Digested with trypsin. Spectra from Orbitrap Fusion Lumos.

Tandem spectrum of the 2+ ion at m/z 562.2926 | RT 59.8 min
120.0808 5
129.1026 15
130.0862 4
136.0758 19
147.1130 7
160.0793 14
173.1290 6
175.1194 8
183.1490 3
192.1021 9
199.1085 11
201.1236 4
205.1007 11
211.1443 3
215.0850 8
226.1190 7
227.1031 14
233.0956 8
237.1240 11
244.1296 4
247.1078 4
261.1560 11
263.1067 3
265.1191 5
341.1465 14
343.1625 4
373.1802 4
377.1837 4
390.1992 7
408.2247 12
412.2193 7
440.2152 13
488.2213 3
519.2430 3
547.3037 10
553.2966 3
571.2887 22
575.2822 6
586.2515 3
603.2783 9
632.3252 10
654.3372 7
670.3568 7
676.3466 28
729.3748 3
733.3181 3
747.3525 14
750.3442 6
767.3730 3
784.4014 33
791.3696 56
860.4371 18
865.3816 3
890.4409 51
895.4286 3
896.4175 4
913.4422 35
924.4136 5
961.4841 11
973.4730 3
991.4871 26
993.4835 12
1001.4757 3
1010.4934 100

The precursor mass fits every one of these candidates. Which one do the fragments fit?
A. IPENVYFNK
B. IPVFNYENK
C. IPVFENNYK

Candidate A: IPENVYFNK. b and y ions matched: 10 for A, 6 for B and 4 for C.

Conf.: 0.99
Identified fragments: 120.0808 F immonium | 129.1026 y1-H2O | 130.0862 y1-NH3 | 136.0758 Y immonium | 147.1130 y1 | 183.1490 a2 | 211.1443 b2 | 244.1296 y2-NH3 | 261.1560 y2 | 341.1465 internal PEN | 343.1625 internal ENV | 377.1837 internal NVY | 408.2247 y3 | 440.2152 internal PENV | 553.2966 b5 | 571.2887 y4 | 603.2783 internal PENVY | 670.3568 y5 | 750.3442 internal PENVYF | 767.3730 y6-NH3 | 784.4014 y6 | 895.4286 y7-H2O | 896.4175 y7-NH3 | 913.4422 y7 | 1010.4934 y8